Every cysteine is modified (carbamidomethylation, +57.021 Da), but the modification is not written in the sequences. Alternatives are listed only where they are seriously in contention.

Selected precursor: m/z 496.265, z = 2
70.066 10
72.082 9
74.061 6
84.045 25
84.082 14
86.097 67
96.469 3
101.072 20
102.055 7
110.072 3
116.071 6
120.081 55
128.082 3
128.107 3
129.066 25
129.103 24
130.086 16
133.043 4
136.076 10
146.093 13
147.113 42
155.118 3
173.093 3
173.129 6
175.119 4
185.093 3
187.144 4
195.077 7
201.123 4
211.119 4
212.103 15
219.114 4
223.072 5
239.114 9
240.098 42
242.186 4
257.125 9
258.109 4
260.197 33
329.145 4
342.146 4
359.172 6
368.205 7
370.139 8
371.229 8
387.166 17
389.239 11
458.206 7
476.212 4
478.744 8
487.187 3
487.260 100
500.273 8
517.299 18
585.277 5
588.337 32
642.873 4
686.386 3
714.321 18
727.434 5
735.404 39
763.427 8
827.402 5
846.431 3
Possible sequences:
* QQFAQELK [99%]
Modifications: none | Molecular formula: C44H70N12O14 | Explained intensity: 77% | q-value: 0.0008 | Taxon: Pristionchus pacificus
Fragment assignments: 147.113 (y1); 260.197 (y2); 389.239 (y3); 517.299 (y4); 588.337 (y5); 735.404 (y6); 368.205 (y6(2+)); 257.125 (b2); 129.103 (y1-H2O); 130.086 (y1-NH3); 242.186 (y2-H2O); 371.229 (y3-H2O); 500.273 (y4-NH3); 846.431 (y7-NH3); 239.114 (b2-H2O); 240.098 (b2-NH3); 387.166 (b3-NH3); 458.206 (b4-NH3); 585.277 (b5-H2O); 714.321 (b6-H2O); 827.402 (b7-H2O); 101.072 (a1); 487.260 (precursor-H2O(2+)); 219.114 (int(FA)); 258.109 (int(QE)); 329.145 (int(AQE)); 476.212 (int(FAQE)); 84.045 (imm E-H2O); 84.082 (imm K-NH3); 86.097 (imm L/I); 102.055 (imm E); 120.081 (imm F)

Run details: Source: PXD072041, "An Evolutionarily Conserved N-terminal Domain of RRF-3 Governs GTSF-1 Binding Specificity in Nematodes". The study covers Caenorhabditis briggsae and Pristionchus pacificus. enzyme=trypsin. How were the spectra acquired? On Q Exactive Plus, using HCD.